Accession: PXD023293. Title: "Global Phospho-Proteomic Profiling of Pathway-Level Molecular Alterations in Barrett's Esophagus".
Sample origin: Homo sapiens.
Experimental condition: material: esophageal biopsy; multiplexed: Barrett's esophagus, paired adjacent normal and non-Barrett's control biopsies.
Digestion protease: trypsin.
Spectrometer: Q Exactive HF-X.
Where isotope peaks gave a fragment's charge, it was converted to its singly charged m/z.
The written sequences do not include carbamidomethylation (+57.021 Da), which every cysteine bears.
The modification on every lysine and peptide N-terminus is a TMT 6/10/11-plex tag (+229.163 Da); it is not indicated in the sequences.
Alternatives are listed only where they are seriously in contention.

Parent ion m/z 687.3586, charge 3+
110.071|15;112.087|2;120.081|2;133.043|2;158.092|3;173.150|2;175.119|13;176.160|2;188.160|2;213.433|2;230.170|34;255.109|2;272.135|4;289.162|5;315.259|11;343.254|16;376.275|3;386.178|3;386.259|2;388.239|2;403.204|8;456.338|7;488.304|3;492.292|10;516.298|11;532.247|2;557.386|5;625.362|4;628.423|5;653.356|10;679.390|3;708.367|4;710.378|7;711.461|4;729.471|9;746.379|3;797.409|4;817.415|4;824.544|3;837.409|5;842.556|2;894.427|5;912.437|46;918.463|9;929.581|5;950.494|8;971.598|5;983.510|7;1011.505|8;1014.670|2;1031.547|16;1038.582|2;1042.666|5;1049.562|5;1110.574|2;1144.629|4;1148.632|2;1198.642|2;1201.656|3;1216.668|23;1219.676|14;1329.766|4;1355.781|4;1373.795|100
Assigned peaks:
175.119: y_1
492.292: y_4
708.367: y_6
837.409: y_7
950.494: y_8
1049.562: y_9
1148.632: y_10
388.239: b_2
516.298: b_3
653.356: b_4
710.378: b_5
797.409: b_6
912.437: b_7
1011.505: b_8
1110.574: b_9
158.092: y_1-NH3
1031.547: y_9-H2O
894.427: b_7-H2O
488.304: a_3
625.362: a_4
983.510: a_8
110.071: imm. H
112.087: imm. R-NH3
120.081: imm. F
230.170: cleaved tag
Rank 1: ASQHGSDVVIETDFGLR (99%)
Mods: only the fixed ones
Precursor mass error: +0.1 ppm
Cleavages seen: 12 of 16